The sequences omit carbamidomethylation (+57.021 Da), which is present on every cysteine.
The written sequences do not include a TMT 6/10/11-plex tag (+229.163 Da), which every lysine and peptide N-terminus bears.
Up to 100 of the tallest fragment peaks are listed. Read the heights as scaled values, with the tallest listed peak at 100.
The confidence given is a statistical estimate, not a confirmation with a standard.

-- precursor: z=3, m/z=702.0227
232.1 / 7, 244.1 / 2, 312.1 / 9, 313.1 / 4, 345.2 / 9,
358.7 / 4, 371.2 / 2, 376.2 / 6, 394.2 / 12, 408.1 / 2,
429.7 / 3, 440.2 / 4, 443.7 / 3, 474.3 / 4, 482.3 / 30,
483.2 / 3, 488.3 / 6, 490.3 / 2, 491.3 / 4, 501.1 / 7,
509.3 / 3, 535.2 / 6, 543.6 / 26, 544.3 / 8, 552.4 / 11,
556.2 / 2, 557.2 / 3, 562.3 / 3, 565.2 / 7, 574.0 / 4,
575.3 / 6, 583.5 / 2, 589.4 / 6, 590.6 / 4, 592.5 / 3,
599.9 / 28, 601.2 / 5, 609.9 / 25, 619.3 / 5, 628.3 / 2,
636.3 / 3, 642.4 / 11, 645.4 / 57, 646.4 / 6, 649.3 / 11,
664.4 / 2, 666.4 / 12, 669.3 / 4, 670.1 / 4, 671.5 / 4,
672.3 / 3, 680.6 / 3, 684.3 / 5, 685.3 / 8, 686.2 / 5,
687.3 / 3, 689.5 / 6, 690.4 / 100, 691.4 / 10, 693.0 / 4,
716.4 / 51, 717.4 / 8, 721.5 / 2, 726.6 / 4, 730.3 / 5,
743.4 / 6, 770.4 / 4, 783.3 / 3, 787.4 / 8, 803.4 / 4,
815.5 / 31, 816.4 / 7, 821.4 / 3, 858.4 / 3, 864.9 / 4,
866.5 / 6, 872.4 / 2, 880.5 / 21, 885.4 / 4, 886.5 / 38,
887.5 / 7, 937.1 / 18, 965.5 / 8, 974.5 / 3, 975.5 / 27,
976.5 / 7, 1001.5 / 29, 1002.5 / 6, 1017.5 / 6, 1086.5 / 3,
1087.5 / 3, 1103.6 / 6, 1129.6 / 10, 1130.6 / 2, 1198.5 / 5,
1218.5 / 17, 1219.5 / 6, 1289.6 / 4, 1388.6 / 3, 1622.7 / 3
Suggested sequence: MLTDPVDQCVAYHLGR, 0.99
Molecular formula: C88[13C]4H147N24[15N]O27S2
Precursor error: +0.9 ppm
Backbone bonds with an ion: 15 of 15
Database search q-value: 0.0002
Protein match: Cyanocobalamin reductase / alkylcobalamin dealkylase (MMACHC, Q9Y4U1)
Precursor neutral mass: 2103.046 Da
Annotated peaks: 690.4 = b4, 645.4 = y5, 716.4 = y6, 886.5 = b6, 815.5 = y7, 482.3 = y4, 1001.5 = b7, 975.5 = y8, 609.9 = y10^2, 880.5 = b13^2, 937.1 = b14^2, 1218.5 = y10, 394.2 = b5^2, 552.4 = y9^2, 691.4 = b4 13C, 1129.6 = b8, 345.2 = y3, 787.4 = b5, 965.5 = b15^2, 544.3 = y14^3, 717.4 = y6 13C, 816.4 = y7 13C, 887.5 = b6 13C, 232.1 = y2, 976.5 = y8 13C, 488.3 = y8^2, 1103.6 = y9, 575.3 = b3, 646.4 = y5 13C, 1002.5 = b7 13C, 1219.5 = y10 13C, 730.3 = b11^2, 474.3 = b2, 358.7 = y6^2, 1289.6 = b9, 483.2 = y4 13C, 1622.7 = b12, 1388.6 = b10, 628.3 = y5-NH3, 872.4 = y15^2, 1130.6 = b8 13C

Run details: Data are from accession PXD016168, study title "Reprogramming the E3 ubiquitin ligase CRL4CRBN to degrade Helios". Organism of origin: Homo sapiens. Conditions of this sample: run type: fraction series; strain: Jurkat; material: cells; health: T-cell acute lymphoblastic leukemia cell line; time: 4 hours; tmt channels: vehicle (DMSO) x3, ALV1 1 µM, ALV2 1 µM; fraction: 1. enzyme=trypsin. Which instrument and fragmentation? Orbitrap Fusion Lumos and CID. The fragment scans are low resolution (about ±0.5 m/z).